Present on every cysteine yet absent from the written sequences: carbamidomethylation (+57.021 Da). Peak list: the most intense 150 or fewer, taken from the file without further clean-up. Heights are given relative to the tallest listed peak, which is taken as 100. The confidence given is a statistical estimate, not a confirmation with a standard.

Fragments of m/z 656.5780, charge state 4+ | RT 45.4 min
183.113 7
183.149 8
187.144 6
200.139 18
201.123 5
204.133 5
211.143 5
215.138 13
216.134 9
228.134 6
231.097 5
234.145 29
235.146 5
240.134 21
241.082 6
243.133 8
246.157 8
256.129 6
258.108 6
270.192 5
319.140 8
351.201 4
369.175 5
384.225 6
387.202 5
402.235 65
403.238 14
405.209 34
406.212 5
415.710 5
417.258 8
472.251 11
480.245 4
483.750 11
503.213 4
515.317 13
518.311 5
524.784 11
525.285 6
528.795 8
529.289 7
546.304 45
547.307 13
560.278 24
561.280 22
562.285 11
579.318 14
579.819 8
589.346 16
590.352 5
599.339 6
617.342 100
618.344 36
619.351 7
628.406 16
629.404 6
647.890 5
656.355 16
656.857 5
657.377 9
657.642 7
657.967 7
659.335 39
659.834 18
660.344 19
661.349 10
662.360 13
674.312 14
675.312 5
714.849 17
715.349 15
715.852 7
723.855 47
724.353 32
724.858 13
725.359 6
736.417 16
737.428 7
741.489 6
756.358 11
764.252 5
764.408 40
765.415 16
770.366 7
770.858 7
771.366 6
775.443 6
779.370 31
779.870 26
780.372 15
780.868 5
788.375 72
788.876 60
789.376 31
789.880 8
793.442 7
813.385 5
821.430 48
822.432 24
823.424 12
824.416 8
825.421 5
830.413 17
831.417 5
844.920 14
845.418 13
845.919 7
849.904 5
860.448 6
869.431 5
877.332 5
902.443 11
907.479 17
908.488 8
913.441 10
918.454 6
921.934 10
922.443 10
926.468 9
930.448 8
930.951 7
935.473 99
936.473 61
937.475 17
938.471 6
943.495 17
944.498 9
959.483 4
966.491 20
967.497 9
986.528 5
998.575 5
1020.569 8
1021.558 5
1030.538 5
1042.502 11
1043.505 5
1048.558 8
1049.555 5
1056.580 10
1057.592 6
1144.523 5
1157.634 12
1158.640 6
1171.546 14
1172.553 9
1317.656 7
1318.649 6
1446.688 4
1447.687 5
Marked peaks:
234.145	y2+
405.209	y4+
674.312	y7+
830.413	y8+
415.710	y8++
943.495	y9+
472.251	y9++
1056.580	y10+
528.795	y10++
1157.634	y11+
579.318	y11++
1317.656	y12+
659.335	y12++
1446.688	y13+
723.855	y13++
788.375	y14++
844.920	y15++
930.448	y17++
270.192	b2+
417.258	b3+
546.304	b4+
617.342	b5+
764.408	b6+
821.430	b7+
935.473	b8+
1048.558	b9+
524.784	b9++
216.134	y2-H2O+
387.202	y4-H2O+
503.213	y5-NH3+
813.385	y8-NH3+
926.468	y9-NH3+
714.849	y13-H2O++
779.370	y14-H2O++
921.934	y17-NH3++
918.454	b8-NH3+
1030.538	b9-H2O+
966.491	b16-H2O++
518.311	a4+
589.346	a5+
736.417	a6+
907.479	a8+
1020.569	a9+
187.144	int. TI-CO
200.139	int. NI-CO
215.138	int. TI
228.134	int. NI
243.133	int. IE
319.140	int. FGN
235.146	y2+ isotope
406.212	y4+ isotope
525.285	b9++ isotope
547.307	b4+ isotope
579.819	y11++ isotope
590.352	a5+ isotope
618.344	b5+ isotope
619.351	b5+ 2nd isotope
659.834	y12++ isotope
675.312	y7+ isotope
715.349	y13-H2O++ isotope
715.852	y13-H2O++ 2nd isotope
724.353	y13++ isotope
724.858	y13++ 2nd isotope
725.359	y13++ 3rd isotope
765.415	b6+ isotope
779.870	y14-H2O++ isotope
780.372	y14-H2O++ 2nd isotope
780.868	y14-H2O++ 3rd isotope
788.876	y14++ isotope
789.376	y14++ 2nd isotope
789.880	y14++ 3rd isotope
822.432	b7+ isotope
831.417	y8+ isotope
845.418	y15++ isotope
845.919	y15++ 2nd isotope
908.488	a8+ isotope
922.443	y17-NH3++ isotope
930.951	y17++ isotope
936.473	b8+ isotope
937.475	b8+ 2nd isotope
938.471	b8+ 3rd isotope
944.498	y9+ isotope
1049.555	b9+ isotope
1057.592	y10+ isotope
1158.640	y11+ isotope
1318.649	y12+ isotope
1447.687	y13+ isotope
Assignment: RLFEAFGNIEECTILRGPDGNSK
Certainty: confident, 99%
Alternative assignments: nothing close
Modified residues: only the fixed ones; Elemental formula: C113H179N33O37S; Calculated mass: 2622.2860 Da; Share of listed intensity explained: 72%; Backbone bonds with an ion: 17 of 22; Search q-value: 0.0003; From protein: CUGBP Elav-like family member 4 (CELF4, Q9BZC1); Species: Homo sapiens; Neutral mass: 2622.283 Da

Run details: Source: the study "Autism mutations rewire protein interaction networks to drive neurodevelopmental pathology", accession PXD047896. The sample is from Homo sapiens. Conditions of this sample: method: Orbitrap Fusion Lumos, label-free. For digestion, trypsin was used. Fragmentation by HCD.